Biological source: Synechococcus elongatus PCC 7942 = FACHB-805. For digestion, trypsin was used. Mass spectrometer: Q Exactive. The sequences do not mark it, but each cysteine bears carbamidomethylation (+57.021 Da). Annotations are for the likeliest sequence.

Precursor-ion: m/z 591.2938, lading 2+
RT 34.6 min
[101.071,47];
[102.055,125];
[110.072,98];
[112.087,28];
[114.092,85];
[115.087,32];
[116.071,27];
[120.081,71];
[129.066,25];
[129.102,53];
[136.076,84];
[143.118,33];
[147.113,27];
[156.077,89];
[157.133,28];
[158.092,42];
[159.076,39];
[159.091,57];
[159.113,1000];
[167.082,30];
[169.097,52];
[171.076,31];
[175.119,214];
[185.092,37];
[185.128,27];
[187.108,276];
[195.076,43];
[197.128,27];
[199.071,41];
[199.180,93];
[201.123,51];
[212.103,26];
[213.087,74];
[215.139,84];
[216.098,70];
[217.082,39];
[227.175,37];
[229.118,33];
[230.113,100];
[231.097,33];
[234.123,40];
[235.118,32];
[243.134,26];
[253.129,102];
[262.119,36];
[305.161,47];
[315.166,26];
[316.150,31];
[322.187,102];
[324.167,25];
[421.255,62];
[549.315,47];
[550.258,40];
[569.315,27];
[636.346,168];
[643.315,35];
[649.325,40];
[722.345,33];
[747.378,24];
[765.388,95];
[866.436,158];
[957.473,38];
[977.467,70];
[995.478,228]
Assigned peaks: 159.113 a2 | 187.108 b2 | 995.478 y8 | 175.119 y1 | 636.346 y5 | 866.436 y7 | 102.055 Imm-E | 322.187 y2 | 765.388 y6 | 213.087 internal ET-H2O | 120.081 Imm-F | 216.098 internal SQ | 977.467 y8-H2O | 421.255 y3 | 169.097 b2-H2O | 201.123 internal VE-CO | 101.071 Imm-Q | 549.315 y4 | 305.161 y2-NH3 | 158.092 y1-NH3 | 199.071 internal ES-H2O | 217.082 internal ES | 231.097 internal ET | 229.118 internal VE | 316.150 b3 | 112.087 Imm-R-NH3 | 315.166 internal SQV | 747.378 y6-H2O
Putative peptide: SVETESQVFR
Estimated probability: 99%
Formula: C50H80N14O19
Precursor error: +0.5 ppm
Matched intensity: 66%
Backbone bonds with an ion: 8 of 9
Observed mass: 1180.573 Da